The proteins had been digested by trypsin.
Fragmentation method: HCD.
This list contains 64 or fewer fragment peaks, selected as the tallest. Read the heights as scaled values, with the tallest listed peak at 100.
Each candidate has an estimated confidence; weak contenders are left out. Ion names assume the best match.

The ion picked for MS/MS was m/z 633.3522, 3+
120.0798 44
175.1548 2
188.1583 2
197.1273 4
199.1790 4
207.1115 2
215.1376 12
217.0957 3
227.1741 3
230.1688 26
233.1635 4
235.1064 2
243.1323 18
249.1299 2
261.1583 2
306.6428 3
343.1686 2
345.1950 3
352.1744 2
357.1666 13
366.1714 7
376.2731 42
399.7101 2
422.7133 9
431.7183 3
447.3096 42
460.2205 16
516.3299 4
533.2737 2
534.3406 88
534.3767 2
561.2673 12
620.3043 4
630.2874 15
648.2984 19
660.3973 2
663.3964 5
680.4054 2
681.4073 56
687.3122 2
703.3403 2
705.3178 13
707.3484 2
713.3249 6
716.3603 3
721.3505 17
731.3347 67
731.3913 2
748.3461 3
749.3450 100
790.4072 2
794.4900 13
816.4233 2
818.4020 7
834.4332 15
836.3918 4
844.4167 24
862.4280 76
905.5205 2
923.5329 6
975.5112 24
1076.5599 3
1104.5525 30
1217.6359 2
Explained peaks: {"376.2731": "y1 +K[+229.1629]", "447.3096": "y2 +A", "534.3406": "y3 +S", "681.4073": "y4 +F", "794.4900": "y5 +L", "923.5329": "y6 +E", "345.1950": "b1 +[+229.1629]-D", "460.2205": "b2 +D", "561.2673": "b3 +T", "648.2984": "b4 +S", "749.3450": "b5 +T", "862.4280": "b6 +I", "975.5112": "b7 +L", "1104.5525": "b8 +E", "1217.6359": "b9 +L", "516.3299": "y3-H2O", "663.3964": "y4-H2O", "905.5205": "y6-H2O", "630.2874": "b4-H2O", "731.3347": "b5-H2O", "844.4167": "b6-H2O", "533.2737": "a3", "620.3043": "a4", "721.3505": "a5", "834.4332": "a6", "1076.5599": "a8", "197.1273": "int(TI-H2O)", "199.1790": "int(IL-CO)", "207.1115": "int(FS-CO)", "215.1376": "int(TI)", "217.0957": "int(FS-H2O)", "227.1741": "int(IL)", "233.1635": "int(LF-CO)", "235.1064": "int(FS)", "243.1323": "int(LE)", "261.1583": "int(LF)", "120.0798": "F immonium", "230.1688": "whole tag"}
Interpretation: [+229.1629]-DDTSTILELFSAK[+229.1629] 0.99
PTMs: a TMT 6/10/11-plex tag on the N-terminus and a TMT 6/10/11-plex tag on K13
Chemical formula: C79[13C]8H142N16[15N]2O28
Calculated monoisotopic mass: 1897.0450 Da
Precursor mass error: -5.4 ppm
Matched intensity: 89%
Backbone bonds with an ion: 12 of 12
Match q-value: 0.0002
Measured neutral mass: 1897.035 Da